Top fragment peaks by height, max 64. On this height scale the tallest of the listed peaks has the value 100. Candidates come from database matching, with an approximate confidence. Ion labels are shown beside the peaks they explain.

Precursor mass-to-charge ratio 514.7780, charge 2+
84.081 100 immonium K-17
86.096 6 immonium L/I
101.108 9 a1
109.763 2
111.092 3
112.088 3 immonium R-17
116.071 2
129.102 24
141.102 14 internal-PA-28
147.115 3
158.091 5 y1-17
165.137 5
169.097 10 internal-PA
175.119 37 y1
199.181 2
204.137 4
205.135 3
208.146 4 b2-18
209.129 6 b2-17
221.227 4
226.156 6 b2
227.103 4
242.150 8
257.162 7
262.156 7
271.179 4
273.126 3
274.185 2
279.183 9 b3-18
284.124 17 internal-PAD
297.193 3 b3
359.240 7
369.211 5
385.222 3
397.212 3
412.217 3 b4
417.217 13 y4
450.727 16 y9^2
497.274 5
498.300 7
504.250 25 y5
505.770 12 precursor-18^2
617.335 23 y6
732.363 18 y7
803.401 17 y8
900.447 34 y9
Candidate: KPADLSGGQR (99%)
Monoisotopic mass: 1027.5411 Da
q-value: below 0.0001
Source protein: Sugar ABC transporter, ATP-binding protein (SPD_1409, A0A0H2ZMS4)
Location: 132-141
Species: Streptococcus pneumoniae
Residues the ladder does not order: G7-Q9

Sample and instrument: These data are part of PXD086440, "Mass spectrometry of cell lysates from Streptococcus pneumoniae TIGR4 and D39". The study covers Streptococcus pneumoniae TIGR4 and Streptococcus pneumoniae D39. The proteins had been digested by trypsin. The measurements were made on Q Exactive HF.